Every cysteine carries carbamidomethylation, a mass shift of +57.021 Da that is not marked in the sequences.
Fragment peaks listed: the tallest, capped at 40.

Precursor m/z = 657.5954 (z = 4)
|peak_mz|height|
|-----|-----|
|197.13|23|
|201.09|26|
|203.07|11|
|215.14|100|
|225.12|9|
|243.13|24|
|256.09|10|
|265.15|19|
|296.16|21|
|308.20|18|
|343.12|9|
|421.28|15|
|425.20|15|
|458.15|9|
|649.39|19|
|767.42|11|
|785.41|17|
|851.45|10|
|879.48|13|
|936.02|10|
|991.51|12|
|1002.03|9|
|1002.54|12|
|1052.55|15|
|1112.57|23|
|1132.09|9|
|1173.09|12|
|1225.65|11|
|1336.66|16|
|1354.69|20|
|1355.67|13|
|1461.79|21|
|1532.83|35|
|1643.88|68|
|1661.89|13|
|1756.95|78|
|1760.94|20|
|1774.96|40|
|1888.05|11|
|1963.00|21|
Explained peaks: 265.15 is y2 | 243.13 is b2 | 785.41 is b7 | 1225.65 is b11 | 1354.69 is b12 | 1661.89 is b15 | 1774.96 is b16 | 1888.05 is b17 | 991.51 is y18-NH3²⁺ | 225.12 is b2-H2O | 296.16 is b3-H2O | 425.20 is b4-H2O | 1643.88 is b15-H2O | 1756.95 is b16-H2O | 879.48 is b16-NH3²⁺ | 936.02 is b17-NH3²⁺ | 215.14 is a2 | 201.09 is int(AE) | 203.07 is int(DS) | 308.20 is int(PPI) | 421.28 is int(PPIL)
First choice: EIAEVSRPNTKEPPILIDSDGTVF (confidence 0.90)
Modified residues: none
Precursor mass error: +1.3 ppm
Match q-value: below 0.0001
Taxon: Sordaria macrospora
Precursor neutral mass: 2626.352 Da
Residues whose order the peaks leave open: E1-I2, A3-R7, P8-K11, P13-I15, D18-T22, V23-F24

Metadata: Material from Sordaria macrospora was analysed. Experimental condition: strain: R19027 (wild type); genotype: wild type; genome: PRJNA391581; material: mycelium; time: 7 days; medium: BMM liquid medium; method: trypsin digestion, pH 8. Cleavage enzyme: trypsin.